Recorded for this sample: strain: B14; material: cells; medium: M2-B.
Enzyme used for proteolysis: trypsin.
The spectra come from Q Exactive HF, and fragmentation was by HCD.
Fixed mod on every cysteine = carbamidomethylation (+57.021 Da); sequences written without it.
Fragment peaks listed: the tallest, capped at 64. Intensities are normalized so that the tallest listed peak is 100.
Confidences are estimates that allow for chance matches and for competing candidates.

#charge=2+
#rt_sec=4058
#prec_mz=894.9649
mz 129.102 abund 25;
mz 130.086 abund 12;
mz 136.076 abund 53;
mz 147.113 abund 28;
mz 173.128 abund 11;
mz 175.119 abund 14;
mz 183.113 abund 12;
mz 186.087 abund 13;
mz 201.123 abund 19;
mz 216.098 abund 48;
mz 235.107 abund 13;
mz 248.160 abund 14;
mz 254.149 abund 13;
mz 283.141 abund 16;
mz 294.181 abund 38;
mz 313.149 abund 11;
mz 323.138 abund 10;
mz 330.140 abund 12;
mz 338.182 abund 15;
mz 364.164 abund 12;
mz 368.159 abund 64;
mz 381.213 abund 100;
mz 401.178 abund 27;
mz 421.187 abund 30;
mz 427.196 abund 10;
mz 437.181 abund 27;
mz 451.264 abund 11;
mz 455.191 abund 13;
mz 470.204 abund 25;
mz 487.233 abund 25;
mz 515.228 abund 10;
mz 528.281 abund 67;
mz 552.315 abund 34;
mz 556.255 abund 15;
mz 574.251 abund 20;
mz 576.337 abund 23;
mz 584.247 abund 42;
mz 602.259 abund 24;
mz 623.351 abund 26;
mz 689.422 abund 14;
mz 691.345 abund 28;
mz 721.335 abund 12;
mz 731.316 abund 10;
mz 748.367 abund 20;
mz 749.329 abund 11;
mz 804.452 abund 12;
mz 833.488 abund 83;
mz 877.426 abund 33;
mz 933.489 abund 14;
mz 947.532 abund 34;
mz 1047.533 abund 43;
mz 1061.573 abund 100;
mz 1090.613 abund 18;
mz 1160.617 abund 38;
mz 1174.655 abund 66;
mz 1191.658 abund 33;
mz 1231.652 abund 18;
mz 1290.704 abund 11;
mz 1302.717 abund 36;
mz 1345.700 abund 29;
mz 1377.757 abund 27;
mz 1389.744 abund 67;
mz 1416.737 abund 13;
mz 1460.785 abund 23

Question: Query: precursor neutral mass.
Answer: In daltons, 1787.915, from (m/z − 1.00728) × 2.

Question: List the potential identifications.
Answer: LSATANALNEN(+0.98)LSQITK (0.99)

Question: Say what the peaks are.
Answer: y1-18 = 129.10, y1-17 = 130.09, y1 = 147.11, a2 = 173.13, b2-18 = 183.11, b2 = 201.12, y2 = 248.16, b3-18 = 254.15, y5 = 576.34, y6 = 689.42, y7 = 804.45, y8 = 933.49, y9 = 1047.53, y10 = 1160.62, y11 = 1231.65, y12 = 1345.70, y13 = 1416.74

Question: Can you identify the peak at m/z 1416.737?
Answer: The signal at m/z 1416.737 is annotated y13: the last 13 residues (ANALNENLSQITK), charge 1+.

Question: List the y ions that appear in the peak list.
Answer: y1, y2, y5, y6, y7, y8, y9, y10, y11, y12 and y13.

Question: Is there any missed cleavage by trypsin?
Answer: No, none.